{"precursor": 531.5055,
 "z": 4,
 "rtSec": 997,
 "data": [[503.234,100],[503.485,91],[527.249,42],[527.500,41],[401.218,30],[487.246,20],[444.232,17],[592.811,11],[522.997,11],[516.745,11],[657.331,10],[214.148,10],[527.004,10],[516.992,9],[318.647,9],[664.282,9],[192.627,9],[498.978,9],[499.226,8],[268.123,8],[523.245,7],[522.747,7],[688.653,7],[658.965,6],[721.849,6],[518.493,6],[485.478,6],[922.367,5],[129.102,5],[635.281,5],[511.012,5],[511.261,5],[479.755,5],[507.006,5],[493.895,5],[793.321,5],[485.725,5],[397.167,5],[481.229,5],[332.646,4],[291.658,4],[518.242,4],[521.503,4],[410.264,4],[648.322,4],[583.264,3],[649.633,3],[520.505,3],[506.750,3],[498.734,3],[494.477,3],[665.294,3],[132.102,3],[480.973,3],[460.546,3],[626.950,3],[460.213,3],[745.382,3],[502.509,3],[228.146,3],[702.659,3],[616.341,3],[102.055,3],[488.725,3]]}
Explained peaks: 132.102 [y1 +L] | 616.341 [y6] | 745.382 [y7 +E] | 479.755 [y9^2 +GR] | 401.218 [y11^3 +SR] | 444.232 [y12^3 +E] | 487.246 [y13^3 +E] | 228.146 [b2 +RA] | 192.627 [b3^2 +R] | 268.123 [b4^2 +C[+47.9847]] | 664.282 [b5 +E] | 332.646 [b5^2] | 793.321 [b6 +E] | 397.167 [b6^2] | 922.367 [b7 +E] | 460.213 [b11^3] | 592.811 [y11-NH3^2] | 657.331 [y12-NH3^2] | 721.849 [y13-NH3^2] | 527.004 [precursor-H2O^4] | 527.249 [precursor-NH3^4] | 102.055 [imm. E] | 460.546 [b11^3 13C] | 527.500 [precursor-NH3^4 13C]
First choice: RARC[+47.9847]EEESRGREGAERAL (90%)
Molecular formula: C80H139N33O33S | Explained intensity: 39% | Bonds covered: 10 of 17

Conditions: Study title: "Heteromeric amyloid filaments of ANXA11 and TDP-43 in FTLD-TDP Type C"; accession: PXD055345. Taxon: Homo sapiens. The sample: material: prefrontal cortex, sarkosyl-insoluble filament extract; clinical group: FTLD-TDP type C; extract: sarkosyl-insoluble, chymotrypsin digest; fraction: 1. Digest: chymotrypsin. Spectra were recorded on Q Exactive Plus using HCD fragmentation.